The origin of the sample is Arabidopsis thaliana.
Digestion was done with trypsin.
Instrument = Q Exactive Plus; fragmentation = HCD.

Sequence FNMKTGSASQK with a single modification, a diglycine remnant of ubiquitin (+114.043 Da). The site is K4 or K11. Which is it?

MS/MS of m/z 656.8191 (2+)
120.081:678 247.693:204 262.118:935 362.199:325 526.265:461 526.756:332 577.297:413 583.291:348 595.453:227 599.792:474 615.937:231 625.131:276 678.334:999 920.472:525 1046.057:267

It is on K4, making the peptide FNMK(gg)TGSASQK. Supporting ion data: y3 at 362.199, y6 at 577.297 and y7 at 678.334. Fit: K4, not K11.

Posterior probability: 99%
Marked peaks:
mz,ion
362.199,y3
577.297,y6
678.334,y7
920.472,y8
526.265,y9^2
583.291,y10^2
262.118,b2
120.081,immonium F